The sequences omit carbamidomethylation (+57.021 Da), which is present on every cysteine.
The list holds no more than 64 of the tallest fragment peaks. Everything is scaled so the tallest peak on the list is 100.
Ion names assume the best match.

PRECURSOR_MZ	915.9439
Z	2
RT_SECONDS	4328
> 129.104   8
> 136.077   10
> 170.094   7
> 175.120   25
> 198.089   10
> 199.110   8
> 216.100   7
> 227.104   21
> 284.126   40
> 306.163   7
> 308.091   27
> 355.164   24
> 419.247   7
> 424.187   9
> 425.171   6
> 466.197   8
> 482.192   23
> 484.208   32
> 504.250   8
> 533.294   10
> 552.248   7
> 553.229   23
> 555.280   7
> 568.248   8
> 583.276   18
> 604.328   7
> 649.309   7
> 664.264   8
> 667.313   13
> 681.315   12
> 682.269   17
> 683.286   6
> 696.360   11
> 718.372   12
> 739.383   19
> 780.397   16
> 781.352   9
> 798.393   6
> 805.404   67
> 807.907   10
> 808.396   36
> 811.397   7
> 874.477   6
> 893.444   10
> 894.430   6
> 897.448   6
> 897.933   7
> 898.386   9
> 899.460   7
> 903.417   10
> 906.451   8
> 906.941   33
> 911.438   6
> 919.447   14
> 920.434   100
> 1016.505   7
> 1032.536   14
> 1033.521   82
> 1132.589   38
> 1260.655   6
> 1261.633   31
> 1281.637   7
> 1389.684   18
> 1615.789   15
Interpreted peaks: 175.120 = y1, 306.163 = y2, 419.247 = y3, 533.294 = y4, 604.328 = y5, 718.372 = y6, 805.404 = y7, 920.434 = y8, 1033.521 = y9, 1132.589 = y10, 1261.633 = y11, 1389.684 = y13, 1615.789 = y15, 808.396 = y15^2+, 216.100 = b2, 903.417 = y8-17, 198.089 = b2-18, 424.187 = b4-18, 425.171 = b4-17, 482.192 = b5-17, 552.248 = b6-18, 553.229 = b6-17, 682.269 = b7-17, 781.352 = b8-17, 893.444 = b9-18, 894.430 = b9-17, 906.941 = parent-18^2+, 199.110 = PE-28 internal, 227.104 = PE internal, 284.126 = PEG internal, 355.164 = PEGA internal, 484.208 = PEGAE internal, 583.276 = PEGAEV internal
Candidates, best first: {"QSPEGAEVLN(+0.98)SNANLMR": "confident"}
Error: +8.4 ppm
Share of listed intensity explained: 72%
Bond coverage: 13 of 16
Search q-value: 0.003
Neutral mass: 1829.873 Da
Residues whose order the peaks leave open: Q1-S2, P3-E4, G5-A6

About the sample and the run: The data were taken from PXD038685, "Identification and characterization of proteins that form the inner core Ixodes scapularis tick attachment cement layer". Species in the dataset: Ixodes scapularis and Oryctolagus cuniculus. The study identifies proteins forming the inner core layer of Ixodes scapularis attachment cement, aiming to find targets whose disruption would prevent tick feeding. Cement was isolated by laser-capture microdissection from cryosections of rabbit skin biopsies at sites where adult female ticks had been attached for 6 h or 24 h, and proteins were identified by LC-MS/MS, with unfed tick mouthparts used for comparison. Conditions of this sample: extract: urea protein extract, trypsin digest. Digested with trypsin. Instrument = Q Exactive HF.